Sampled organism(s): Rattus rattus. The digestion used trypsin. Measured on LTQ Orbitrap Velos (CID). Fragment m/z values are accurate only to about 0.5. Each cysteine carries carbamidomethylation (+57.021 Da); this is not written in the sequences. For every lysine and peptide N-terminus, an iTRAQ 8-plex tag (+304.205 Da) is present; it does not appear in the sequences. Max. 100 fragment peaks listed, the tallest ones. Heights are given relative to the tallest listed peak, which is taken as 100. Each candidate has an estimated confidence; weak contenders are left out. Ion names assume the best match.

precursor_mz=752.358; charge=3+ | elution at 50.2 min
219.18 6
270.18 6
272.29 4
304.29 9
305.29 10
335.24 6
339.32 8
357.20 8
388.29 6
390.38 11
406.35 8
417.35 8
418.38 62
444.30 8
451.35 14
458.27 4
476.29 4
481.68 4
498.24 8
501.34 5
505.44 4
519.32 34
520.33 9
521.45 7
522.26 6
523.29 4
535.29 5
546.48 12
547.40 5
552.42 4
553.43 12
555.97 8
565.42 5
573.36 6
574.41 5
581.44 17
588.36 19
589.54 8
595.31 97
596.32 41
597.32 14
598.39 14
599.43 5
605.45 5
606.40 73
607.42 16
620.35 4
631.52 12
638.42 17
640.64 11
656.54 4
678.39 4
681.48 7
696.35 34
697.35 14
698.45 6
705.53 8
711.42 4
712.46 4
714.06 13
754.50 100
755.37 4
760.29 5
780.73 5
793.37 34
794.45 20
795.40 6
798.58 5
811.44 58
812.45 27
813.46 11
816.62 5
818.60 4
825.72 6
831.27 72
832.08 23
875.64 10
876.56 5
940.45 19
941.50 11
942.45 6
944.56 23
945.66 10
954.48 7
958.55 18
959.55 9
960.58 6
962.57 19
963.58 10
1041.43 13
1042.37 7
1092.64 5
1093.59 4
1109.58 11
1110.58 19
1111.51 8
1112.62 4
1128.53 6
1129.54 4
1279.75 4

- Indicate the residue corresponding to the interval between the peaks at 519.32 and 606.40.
  Peak-to-peak difference 87.08; matches serine (S), residue mass 87.03.

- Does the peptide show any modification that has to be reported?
  Negative.

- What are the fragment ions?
  * 335.24 = y2
* 498.24 = y3
* 595.31 = y4
* 696.35 = y5
* 811.44 = y6
* 958.55 = y7
* 406.35 = b1
* 519.32 = b2
* 606.40 = b3
* 875.64 = b6
* 962.57 = b7
* 1109.58 = b8
* 831.27 = b13++
* 678.39 = y5-H2O
* 793.37 = y6-H2O
* 940.45 = y7-H2O
* 1128.53 = y9-H2O
* 638.42 = y10-H2O++
* 501.34 = b2-H2O
* 588.36 = b3-H2O
* 944.56 = b7-H2O
* 546.48 = b8-H2O++
* 714.06 = b11-H2O++
* 1041.43 = b16++ or y8-H2O
* 520.33 = b2 isotope
* 589.54 = b3-H2O isotope
* 596.32 = y4 isotope
* 607.42 = b3 isotope
* 697.35 = y5 isotope
* 794.45 = y6-H2O isotope
* 812.45 = y6 isotope
* 876.56 = b6 isotope
* 941.50 = y7-H2O isotope
* 945.66 = b7-H2O isotope
* 959.55 = y7 isotope
* 963.58 = b7 isotope

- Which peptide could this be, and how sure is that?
  TLSPGDSFSTFDTPYCR
Posterior probability: 99%

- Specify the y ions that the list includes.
  y2, y3, y4, y5, y6 and y7.